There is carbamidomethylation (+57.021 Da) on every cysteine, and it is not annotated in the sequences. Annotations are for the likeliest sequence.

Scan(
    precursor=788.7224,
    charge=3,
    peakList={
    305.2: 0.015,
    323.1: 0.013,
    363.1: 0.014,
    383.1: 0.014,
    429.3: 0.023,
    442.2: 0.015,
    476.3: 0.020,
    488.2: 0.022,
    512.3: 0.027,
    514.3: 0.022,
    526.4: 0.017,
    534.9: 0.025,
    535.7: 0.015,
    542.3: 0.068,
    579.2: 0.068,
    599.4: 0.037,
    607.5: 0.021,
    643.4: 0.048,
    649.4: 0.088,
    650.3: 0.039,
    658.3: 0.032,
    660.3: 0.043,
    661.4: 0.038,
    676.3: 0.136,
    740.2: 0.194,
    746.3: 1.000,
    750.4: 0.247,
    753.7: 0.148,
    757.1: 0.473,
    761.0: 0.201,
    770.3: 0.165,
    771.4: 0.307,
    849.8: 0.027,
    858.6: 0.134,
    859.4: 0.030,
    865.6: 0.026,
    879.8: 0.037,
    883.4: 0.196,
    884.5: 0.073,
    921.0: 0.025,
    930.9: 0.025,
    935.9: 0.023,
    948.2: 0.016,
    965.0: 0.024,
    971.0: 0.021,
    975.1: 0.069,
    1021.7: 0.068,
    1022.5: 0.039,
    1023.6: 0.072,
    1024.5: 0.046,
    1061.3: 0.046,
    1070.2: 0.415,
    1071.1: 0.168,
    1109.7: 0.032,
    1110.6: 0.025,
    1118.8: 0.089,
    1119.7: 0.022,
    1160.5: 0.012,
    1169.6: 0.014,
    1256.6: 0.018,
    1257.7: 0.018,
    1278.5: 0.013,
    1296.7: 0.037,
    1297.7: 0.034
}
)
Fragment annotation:
* 649.4 = y(6)
* 883.4 = y(8) +PH
* 534.9 = y(10)²⁺ +GK
* 879.8 = y(19)²⁺
* 1021.7 = y(23)²⁺
* 1070.2 = y(24)²⁺ +P
* 1118.8 = y(25)²⁺ +P
* 746.3 = y(25)³⁺
* 607.5 = b(7)
* 1023.6 = b(13)
* 512.3 = b(13)²⁺
* 1296.7 = b(16) +GSE
* 858.6 = b(20)²⁺
* 750.4 = a(10)
* 740.2 = b(25)³⁺ or y(25)-H2O³⁺
* 650.3 = y(6) M+1
* 884.5 = y(8) M+1
* 1024.5 = b(13) M+1
* 1297.7 = b(16) M+1
Peptide candidates:
#1 KPPGGGLGGGGGMGSEGKPHPGSNFK | 0.90
Measured neutral mass: 2363.145 Da

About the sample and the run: Biological source: Arabidopsis thaliana. The protease here was trypsin. Mass spectrometer used: LTQ Orbitrap Velos. Expect fragment mass errors of up to 0.5 m/z.